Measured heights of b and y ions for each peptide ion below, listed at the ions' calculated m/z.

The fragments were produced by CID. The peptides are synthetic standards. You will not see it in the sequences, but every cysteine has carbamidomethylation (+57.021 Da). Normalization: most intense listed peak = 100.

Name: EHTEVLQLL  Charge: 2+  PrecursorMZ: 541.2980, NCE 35
475.751 (100) = b8++
837.410 (36) = b7
245.186 (16) = y2
709.352 (12) = b6
419.209 (10) = b7++
950.494 (10) = b8
373.245 (8) = y3
596.267 (8) = b5
486.329 (7) = y4
355.179 (4) = b6++
497.199 (2) = b4
476.777 (1) = y8++
585.397 (1) = y5
267.109 (1) = b2
815.487 (1) = y7
368.156 (1) = b3
249.103 (1) = b4++
714.440 (1) = y6
952.546 (1) = y8

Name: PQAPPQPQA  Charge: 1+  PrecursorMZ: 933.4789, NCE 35
637.330 (100) = y6
619.320 (38) = b6
708.367 (24) = y7
844.431 (10) = b8
394.208 (5) = b4
540.278 (4) = y5
315.166 (4) = y3
716.373 (1) = b7
297.156 (1) = b3
491.261 (1) = b5
443.225 (1) = y4
836.426 (1) = y8

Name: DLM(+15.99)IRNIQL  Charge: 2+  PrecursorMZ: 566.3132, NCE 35
500.766 (100) = b8++
872.466 (27) = b7
487.287 (12) = y4
436.737 (9) = b7++
260.160 (9) = y2
452.258 (6) = y7++
643.389 (5) = y5
756.473 (5) = y6
376.154 (4) = b3
1000.524 (4) = b8
489.238 (4) = b4
645.339 (3) = b5
759.382 (3) = b6
903.508 (3) = y7
229.118 (1) = b2
373.245 (1) = y3
508.800 (1) = y8++
380.195 (1) = b6++
322.198 (1) = y5++

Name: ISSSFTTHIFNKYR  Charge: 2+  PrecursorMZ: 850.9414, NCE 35
727.389 (100) = y5
977.532 (84) = y7
750.883 (65) = y12++
840.473 (58) = y6
1078.579 (54) = y8
794.399 (51) = y13++
1179.627 (42) = y9
974.494 (40) = b9
580.320 (33) = y4
707.367 (25) = y11++
590.317 (22) = y9++
861.410 (17) = b8
663.851 (16) = y10++
1121.563 (15) = b10
1326.695 (13) = y10
338.182 (12) = y2
466.277 (11) = y3
1363.700 (10) = b12
489.269 (9) = y7++
1235.605 (8) = b11
1526.764 (6) = b13
724.351 (5) = b7
763.886 (5) = b13++
1500.759 (4) = y12
539.793 (4) = y8++
522.256 (4) = b5
1413.727 (4) = y11
623.304 (3) = b6
682.354 (3) = b12++
431.209 (3) = b8++
375.187 (2) = b4
288.155 (1) = b3
561.285 (1) = b10++
618.306 (1) = b11++
1587.791 (1) = y13

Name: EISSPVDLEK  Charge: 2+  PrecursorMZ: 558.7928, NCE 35
700.388 (100) = y6
874.452 (28) = y8
437.729 (13) = y8++
504.266 (12) = y4
787.420 (10) = y7
350.697 (6) = y6++
243.134 (5) = b2
276.155 (4) = y2
394.213 (4) = y7++
389.239 (3) = y3
603.335 (2) = y5
417.198 (1) = b4
970.473 (1) = b9
728.346 (1) = b7
330.166 (1) = b3
841.430 (1) = b8
613.319 (1) = b6
494.271 (1) = y9++
514.251 (1) = b5
302.171 (1) = y5++
987.536 (1) = y9

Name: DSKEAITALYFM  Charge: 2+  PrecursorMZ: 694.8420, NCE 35
644.311 (100) = y5
644.325 (100) = b6
745.359 (91) = y6
745.373 (91) = b7
929.480 (85) = y8
929.494 (85) = b9
1092.557 (85) = b10
620.316 (55) = b11++
297.127 (41) = y2
816.410 (36) = b8
460.190 (35) = y3
460.204 (35) = b4
546.782 (29) = b10++
573.274 (22) = y4
1239.626 (12) = b11
858.443 (12) = y7
531.241 (11) = b5
465.251 (6) = b9++
1058.523 (3) = y9
331.161 (2) = b3
593.812 (2) = y10++
637.328 (1) = y11++
408.709 (1) = b8++
1186.618 (1) = y10
203.066 (1) = b2
322.666 (1) = b6++
373.190 (1) = b7++

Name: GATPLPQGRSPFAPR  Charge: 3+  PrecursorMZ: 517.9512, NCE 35
661.870 (100) = y12++
556.802 (37) = y10++
613.344 (25) = y11++
230.114 (9) = b3
508.275 (8) = y9++
294.169 (8) = y5++
712.394 (7) = y13++
483.262 (4) = b10++
587.330 (3) = y5
440.250 (2) = b5
689.367 (2) = b14++
490.277 (2) = y4
444.246 (2) = y8++
674.362 (1) = y6
605.322 (1) = b12++
965.516 (1) = b10
337.685 (1) = y6++
272.172 (1) = y2
343.209 (1) = y3
537.303 (1) = b6
531.788 (1) = b11++
887.485 (1) = y8
175.119 (1) = y1
665.362 (1) = b7
722.383 (1) = b8
830.463 (1) = y7
172.108 (1) = y3++
327.166 (1) = b4

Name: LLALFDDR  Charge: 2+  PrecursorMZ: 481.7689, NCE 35
736.362 (100) = y6
227.175 (30) = b2
552.241 (22) = y4
665.325 (13) = y5
298.213 (12) = b3
411.297 (10) = b4
368.685 (8) = y6++
425.227 (5) = y7++
405.173 (5) = y3
849.446 (4) = y7
290.146 (3) = y2
558.365 (3) = b5
673.392 (2) = b6
175.119 (2) = y1
788.419 (1) = b7
333.166 (1) = y5++

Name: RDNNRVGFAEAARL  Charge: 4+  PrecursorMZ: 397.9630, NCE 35
515.763 (100) = b9++
480.244 (80) = b8++
430.277 (53) = y4
580.284 (38) = b10++
387.192 (37) = b10+++
359.240 (29) = y3
389.216 (25) = y7++
344.177 (17) = b9+++
410.871 (13) = b11+++
386.178 (12) = b3
215.642 (12) = y4++
328.665 (11) = b5++
378.199 (11) = b6++
486.583 (10) = b13+++
559.320 (9) = y5
406.710 (9) = b7++
132.102 (7) = y1
288.203 (6) = y2
219.446 (5) = b5+++
280.164 (5) = y5++
315.682 (5) = y6++
478.248 (4) = y13+++
417.727 (4) = y8++
615.802 (3) = b11++
467.261 (3) = y9++
320.498 (3) = b8+++
434.550 (3) = b12+++
272.135 (2) = b2
271.476 (1) = b7+++
500.221 (1) = b4
545.312 (1) = y10++
252.468 (1) = b6+++
180.124 (1) = y3++
602.333 (1) = y11++
716.868 (1) = y13++
630.357 (1) = y6
659.355 (1) = y12++
401.891 (1) = y11+++
656.322 (1) = b5
933.515 (1) = y9

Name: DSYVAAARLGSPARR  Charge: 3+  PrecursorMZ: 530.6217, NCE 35
563.334 (100) = y11++
492.297 (64) = y9++
612.868 (40) = y12++
694.399 (12) = y13++
366.130 (9) = b3
175.119 (7) = y1
499.310 (5) = y4
708.373 (4) = b14++
465.198 (4) = b4
250.159 (4) = y4++
203.066 (1) = b2
456.778 (1) = y8++
1091.548 (1) = b11
546.278 (1) = b11++
378.727 (1) = y7++
643.363 (1) = y6
607.272 (1) = b6
586.342 (1) = y5
293.675 (1) = y5++
756.448 (1) = y7
322.185 (1) = y6++
536.235 (1) = b5
834.410 (1) = b8
1004.516 (1) = b10
402.257 (1) = y3
417.709 (1) = b8++
331.220 (1) = y2
947.495 (1) = b9
678.309 (1) = b7
502.762 (1) = b10++
474.251 (1) = b9++
594.804 (1) = b12++
912.549 (1) = y8
1259.638 (1) = b13
166.114 (1) = y2++
630.323 (1) = b13++
527.815 (1) = y10++
983.586 (1) = y9
1188.601 (1) = b12
1054.623 (1) = y10

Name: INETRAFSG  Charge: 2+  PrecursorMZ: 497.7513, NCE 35
767.368 (100) = y7
832.431 (88) = b7
460.235 (47) = b8++
638.326 (42) = y6
228.134 (37) = b2
163.071 (29) = y2
881.411 (28) = y8
685.363 (21) = b6
357.177 (18) = b3
537.278 (15) = y5
416.719 (15) = b7++
614.326 (14) = b5
441.209 (13) = y8++
310.140 (9) = y3
381.177 (5) = y4
458.225 (5) = b4
343.185 (2) = b6++
384.188 (1) = y7++
919.463 (1) = b8

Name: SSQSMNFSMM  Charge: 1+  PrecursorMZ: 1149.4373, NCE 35
1000.386 (100) = b9
869.346 (68) = b8
782.314 (66) = b7
847.315 (19) = y7
629.242 (16) = y5
975.373 (14) = y8
635.245 (12) = b6
521.202 (8) = b5
760.283 (6) = y6
515.199 (5) = y4
390.162 (2) = b4
1062.405 (2) = y9
368.131 (2) = y3

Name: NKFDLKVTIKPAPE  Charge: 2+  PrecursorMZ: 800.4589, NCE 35
1059.620 (100) = b9
726.932 (90) = b13++
1187.715 (76) = b10
755.430 (71) = y7
541.298 (64) = y5
854.498 (61) = y8
1355.805 (60) = b12
982.593 (48) = y9
245.113 (46) = y2
1095.677 (46) = y10
413.203 (46) = y4
845.488 (46) = b7
678.406 (46) = b12++
746.420 (41) = b6
679.390 (40) = y12++
618.325 (39) = b5
1357.773 (37) = y12
1210.704 (33) = y11
654.382 (24) = y6
505.241 (23) = b4
946.536 (22) = b8
743.437 (16) = y13++
390.214 (13) = b3
642.887 (11) = b11++
316.150 (6) = y3
243.145 (5) = b2
594.361 (5) = b10++
548.342 (4) = y10++
1284.767 (2) = b11
423.248 (2) = b7++
530.313 (1) = b9++
1452.857 (1) = b13
378.219 (1) = y7++

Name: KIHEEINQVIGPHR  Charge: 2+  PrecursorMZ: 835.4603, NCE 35
714.871 (100) = y12++
466.252 (55) = y4
920.506 (46) = y8
1204.668 (43) = b10
579.336 (36) = y5
771.413 (36) = y13++
1162.633 (36) = y10
1033.590 (30) = y9
1091.584 (26) = b9
1291.675 (24) = y11
678.405 (21) = y6
806.463 (21) = y7
750.414 (18) = b6
1261.690 (13) = b11
1495.802 (13) = b13
409.231 (12) = y3
992.516 (11) = b8
379.245 (9) = b3
637.330 (8) = b5
508.288 (8) = b4
1428.734 (8) = y12
864.457 (7) = b7
748.404 (5) = b13++
646.341 (4) = y11++
460.757 (4) = y8++
1541.818 (2) = y13
631.349 (1) = b11++
581.820 (1) = y10++
312.178 (1) = y2
1358.743 (1) = b12
546.296 (1) = b9++
517.299 (1) = y9++
242.186 (1) = b2